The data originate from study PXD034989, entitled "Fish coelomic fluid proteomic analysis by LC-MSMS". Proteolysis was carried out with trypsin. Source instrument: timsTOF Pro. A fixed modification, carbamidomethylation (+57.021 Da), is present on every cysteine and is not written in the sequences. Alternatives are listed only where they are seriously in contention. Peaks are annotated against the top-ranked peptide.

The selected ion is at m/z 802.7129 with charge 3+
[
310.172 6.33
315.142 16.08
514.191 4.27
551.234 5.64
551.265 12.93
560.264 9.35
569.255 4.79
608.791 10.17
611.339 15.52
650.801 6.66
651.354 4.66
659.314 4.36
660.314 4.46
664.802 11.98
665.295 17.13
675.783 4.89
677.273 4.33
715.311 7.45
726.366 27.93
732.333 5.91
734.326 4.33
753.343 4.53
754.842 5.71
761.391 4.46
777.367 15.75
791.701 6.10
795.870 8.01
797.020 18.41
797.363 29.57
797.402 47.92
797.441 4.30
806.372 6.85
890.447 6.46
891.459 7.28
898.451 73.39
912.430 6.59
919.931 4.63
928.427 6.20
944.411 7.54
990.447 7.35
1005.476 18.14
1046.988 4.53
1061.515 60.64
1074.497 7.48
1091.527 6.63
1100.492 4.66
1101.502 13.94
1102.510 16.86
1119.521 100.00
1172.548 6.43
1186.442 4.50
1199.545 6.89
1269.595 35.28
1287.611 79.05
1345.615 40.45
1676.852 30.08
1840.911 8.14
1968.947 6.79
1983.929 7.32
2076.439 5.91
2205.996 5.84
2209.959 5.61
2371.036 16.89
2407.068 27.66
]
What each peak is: y2 = 310.17, y5 = 611.34, y6 = 726.37, y7 = 797.40, y8 = 898.45, y9 = 1061.52, y11 = 1287.61, y16²⁺ = 928.43, b3 = 315.14, b7 = 777.37, b8 = 890.45, b9 = 1005.48, b10 = 1119.52, b10²⁺ = 560.26, b11²⁺ = 608.79, b12 = 1345.62, b13²⁺ = 754.84, y10-H2O = 1172.55, y11-H2O = 1269.60, y14-H2O²⁺ = 806.37, b10-H2O = 1101.50, b11-NH3 = 1199.55, b12-NH3²⁺ = 664.80, a10 = 1091.53, internal PEIDN = 569.26, internal PEYTAD = 677.27, b10-H2O 13C = 1102.51
Interpretation: GAWVHPEIDNPEYTADTSIYK
Match confidence: 99%
Other possibilities: none
Intensity explained: 67% | Backbone bonds with an ion: 13 of 20 | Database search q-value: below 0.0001 | Protein match: Calreticulin (calr3a, A0A673WH54) | Observed mass: 2405.117 Da